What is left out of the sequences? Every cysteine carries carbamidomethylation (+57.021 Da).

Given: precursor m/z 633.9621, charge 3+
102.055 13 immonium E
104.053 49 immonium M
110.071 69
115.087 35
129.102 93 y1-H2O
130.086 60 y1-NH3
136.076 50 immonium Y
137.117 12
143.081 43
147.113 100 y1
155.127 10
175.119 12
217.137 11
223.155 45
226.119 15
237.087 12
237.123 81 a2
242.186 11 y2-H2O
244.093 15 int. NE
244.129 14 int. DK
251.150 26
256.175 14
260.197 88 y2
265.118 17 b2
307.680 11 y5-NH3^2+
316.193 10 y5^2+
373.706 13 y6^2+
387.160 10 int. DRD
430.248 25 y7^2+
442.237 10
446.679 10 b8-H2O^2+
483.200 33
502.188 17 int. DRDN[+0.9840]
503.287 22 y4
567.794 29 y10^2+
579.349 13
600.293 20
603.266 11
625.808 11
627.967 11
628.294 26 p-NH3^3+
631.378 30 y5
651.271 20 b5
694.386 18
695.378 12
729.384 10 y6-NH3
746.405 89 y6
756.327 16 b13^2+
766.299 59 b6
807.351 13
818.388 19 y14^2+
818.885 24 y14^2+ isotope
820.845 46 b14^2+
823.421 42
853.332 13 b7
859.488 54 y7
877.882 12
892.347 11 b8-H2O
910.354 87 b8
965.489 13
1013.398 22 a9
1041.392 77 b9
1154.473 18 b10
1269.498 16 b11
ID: TYDRDN[+0.9840]SGMIDKNELK
Confidence: 0.99
Mods: deamidation on N6
Error: -1.9 ppm
Cleavages seen: 12 of 15
Source protein: Programmed cell death protein 6 (PDCD6, O75340)
Location: 101-116
Protein's organism: Homo sapiens
Measured neutral mass: 1898.864 Da

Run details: Species sampled: Homo sapiens. Sample details: material: prostate tissue, FFPE radical prostatectomy; method: Super-SILAC spike-in standard, Q Exactive; extract: whole cell protein extract, FASP digest, SAX fractionation. Digested with trypsin. How were the ions fragmented? By HCD.